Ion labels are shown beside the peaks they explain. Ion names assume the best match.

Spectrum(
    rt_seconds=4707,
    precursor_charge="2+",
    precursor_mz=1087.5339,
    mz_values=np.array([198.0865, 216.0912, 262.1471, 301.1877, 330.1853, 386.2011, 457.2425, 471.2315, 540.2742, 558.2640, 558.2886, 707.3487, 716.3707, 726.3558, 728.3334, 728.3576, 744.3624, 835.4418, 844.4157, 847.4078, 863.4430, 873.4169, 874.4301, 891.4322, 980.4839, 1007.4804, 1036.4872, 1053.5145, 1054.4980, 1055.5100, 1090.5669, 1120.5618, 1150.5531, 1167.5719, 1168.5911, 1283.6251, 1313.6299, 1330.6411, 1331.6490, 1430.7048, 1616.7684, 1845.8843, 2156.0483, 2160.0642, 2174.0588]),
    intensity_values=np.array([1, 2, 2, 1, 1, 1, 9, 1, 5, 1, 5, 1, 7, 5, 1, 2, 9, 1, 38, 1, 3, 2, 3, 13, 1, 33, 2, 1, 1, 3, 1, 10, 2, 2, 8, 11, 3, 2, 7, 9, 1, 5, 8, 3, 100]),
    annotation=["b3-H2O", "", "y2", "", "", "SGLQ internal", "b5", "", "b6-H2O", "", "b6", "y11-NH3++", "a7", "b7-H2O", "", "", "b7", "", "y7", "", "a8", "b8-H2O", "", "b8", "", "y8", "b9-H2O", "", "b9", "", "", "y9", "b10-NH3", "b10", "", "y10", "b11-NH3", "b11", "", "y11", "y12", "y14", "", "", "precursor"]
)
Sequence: ASGLQTWFYLYPNEEISR (confidence 99%)
Monoisotopic mass: 2173.0480 Da
Cleavages seen: 9 of 17
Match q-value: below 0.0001
Protein match: TonB-dependent siderophore receptor (Fjoh_4221, A5FC34)
Taxon: Flavobacterium johnsoniae
Observed mass: 2173.053 Da

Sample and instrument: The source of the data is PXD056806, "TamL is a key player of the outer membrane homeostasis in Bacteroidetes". The sample was prepared from Flavobacterium johnsoniae. Sample details: medium: CYE medium. Peptides were produced with trypsin as the protease. Data were collected on timsTOF Pro.